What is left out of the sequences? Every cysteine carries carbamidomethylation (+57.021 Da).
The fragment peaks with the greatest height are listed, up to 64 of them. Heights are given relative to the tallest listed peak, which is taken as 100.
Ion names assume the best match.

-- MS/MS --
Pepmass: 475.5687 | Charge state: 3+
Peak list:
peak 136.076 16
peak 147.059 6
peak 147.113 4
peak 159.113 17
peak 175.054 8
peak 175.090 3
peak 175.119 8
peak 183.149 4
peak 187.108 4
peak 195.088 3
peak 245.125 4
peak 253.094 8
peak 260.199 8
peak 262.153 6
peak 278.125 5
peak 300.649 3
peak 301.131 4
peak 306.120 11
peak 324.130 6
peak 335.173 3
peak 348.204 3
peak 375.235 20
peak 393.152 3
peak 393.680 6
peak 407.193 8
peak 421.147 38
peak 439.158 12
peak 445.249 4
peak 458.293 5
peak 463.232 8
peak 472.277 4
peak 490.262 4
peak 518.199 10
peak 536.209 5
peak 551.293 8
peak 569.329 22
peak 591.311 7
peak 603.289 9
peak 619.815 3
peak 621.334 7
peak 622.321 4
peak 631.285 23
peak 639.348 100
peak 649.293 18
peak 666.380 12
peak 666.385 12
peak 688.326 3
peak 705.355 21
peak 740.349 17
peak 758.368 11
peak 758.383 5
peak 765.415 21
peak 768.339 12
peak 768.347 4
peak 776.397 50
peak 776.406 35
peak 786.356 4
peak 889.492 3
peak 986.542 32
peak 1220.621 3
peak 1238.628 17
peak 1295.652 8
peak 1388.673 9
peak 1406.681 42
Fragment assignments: 639.348: y5+, 421.147: b4-H2O+, 776.406: y6+, 986.542: y8+, 631.285: b6-H2O+, 375.235: y3+, 649.293: b6+, 1238.628: y10+, 136.076: imm. Y, 439.158: b4+, 768.339: b7-H2O+, 306.120: b3-H2O+, 518.199: b5-H2O+, 175.119: y1+, 253.094: HD internal, 1295.652: y11+, 551.293: y9++, 463.232: HDPL internal, 621.334: y5-H2O+, 324.130: b3+, 262.153: y2+, 393.680: b7++, 536.209: b5+, 245.125: y2-NH3+, 786.356: b7+, 301.131: HY internal, 445.249: y7++, 622.321: y5-NH3+, 195.088: GH internal, 348.204: PLH internal, 889.492: y7+, 1220.621: y10-H2O+, 619.815: y10++
ID: EGHDPLHYTISR (very high)
Modified residues: none | Formula: C62H93N19O20 | Theoretical neutral mass: 1423.6844 Da | Precursor mass error: -0.1 ppm | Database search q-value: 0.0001 | Observed mass: 1423.684 Da

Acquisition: Species in the dataset: Spodoptera frugiperda and Trichoplusia ni. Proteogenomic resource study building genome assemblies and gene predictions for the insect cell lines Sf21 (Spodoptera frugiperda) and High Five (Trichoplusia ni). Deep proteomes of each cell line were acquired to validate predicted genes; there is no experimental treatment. Conditions of this sample: strain: High Five; material: cells; extract: tryptic peptides, high pH reversed-phase prefractionated; method: MaxQuant Andromeda peak list, HCD FTMS. Digestion protease: trypsin. Multiply charged fragments may be listed at their singly charged m/z, since the data were charge-deconvoluted.